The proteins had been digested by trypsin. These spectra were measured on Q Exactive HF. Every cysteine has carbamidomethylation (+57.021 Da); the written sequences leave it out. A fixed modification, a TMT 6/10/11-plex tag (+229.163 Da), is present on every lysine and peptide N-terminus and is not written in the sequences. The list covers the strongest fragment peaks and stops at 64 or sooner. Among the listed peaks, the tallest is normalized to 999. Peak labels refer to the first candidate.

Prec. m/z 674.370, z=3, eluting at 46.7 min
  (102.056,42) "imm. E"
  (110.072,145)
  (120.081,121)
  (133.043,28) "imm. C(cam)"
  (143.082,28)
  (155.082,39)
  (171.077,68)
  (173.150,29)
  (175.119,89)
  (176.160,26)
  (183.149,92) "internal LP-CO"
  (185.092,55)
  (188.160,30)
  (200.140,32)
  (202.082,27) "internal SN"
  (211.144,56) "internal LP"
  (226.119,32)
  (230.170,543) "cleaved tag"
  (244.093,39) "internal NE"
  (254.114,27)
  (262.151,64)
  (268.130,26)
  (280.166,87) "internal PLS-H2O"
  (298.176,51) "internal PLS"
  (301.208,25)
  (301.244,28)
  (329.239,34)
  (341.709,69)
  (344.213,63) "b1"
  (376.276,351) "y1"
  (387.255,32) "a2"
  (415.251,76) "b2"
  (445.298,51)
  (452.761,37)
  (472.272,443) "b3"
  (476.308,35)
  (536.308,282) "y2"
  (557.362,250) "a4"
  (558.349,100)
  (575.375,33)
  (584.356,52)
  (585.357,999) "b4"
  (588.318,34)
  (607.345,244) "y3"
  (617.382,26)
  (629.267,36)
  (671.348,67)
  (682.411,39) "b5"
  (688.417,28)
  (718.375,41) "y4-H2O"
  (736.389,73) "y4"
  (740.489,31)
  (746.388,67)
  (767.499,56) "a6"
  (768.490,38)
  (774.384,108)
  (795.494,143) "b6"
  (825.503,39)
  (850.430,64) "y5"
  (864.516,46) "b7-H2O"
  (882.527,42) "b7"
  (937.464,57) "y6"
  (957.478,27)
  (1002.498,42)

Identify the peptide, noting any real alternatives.
NAGLPLSTTSNEACK (probable, 90%)